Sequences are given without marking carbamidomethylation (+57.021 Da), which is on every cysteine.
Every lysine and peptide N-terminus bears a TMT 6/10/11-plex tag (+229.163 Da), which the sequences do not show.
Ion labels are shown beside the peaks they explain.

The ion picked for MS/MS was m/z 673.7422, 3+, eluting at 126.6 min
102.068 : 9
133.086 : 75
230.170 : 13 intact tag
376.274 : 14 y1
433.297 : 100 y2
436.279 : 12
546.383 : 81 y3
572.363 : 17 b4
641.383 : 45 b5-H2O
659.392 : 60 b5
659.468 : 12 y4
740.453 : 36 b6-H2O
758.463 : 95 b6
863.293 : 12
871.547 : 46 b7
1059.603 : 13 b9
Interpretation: SALASVIMGLSTILGK (confidence 99%)
Mods: only the fixed ones
Theoretical neutral mass: 2018.2215 Da
Mass error: -8.3 ppm
Share of listed intensity explained: 83%
Backbone bonds with an ion: 9 of 15
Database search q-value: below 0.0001
Residues the ladder does not order: S1-A4, M8-G9, L10-T12

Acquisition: The sample derives from Danio rerio. Digested with trypsin. What were the spectra measured on? Q Exactive.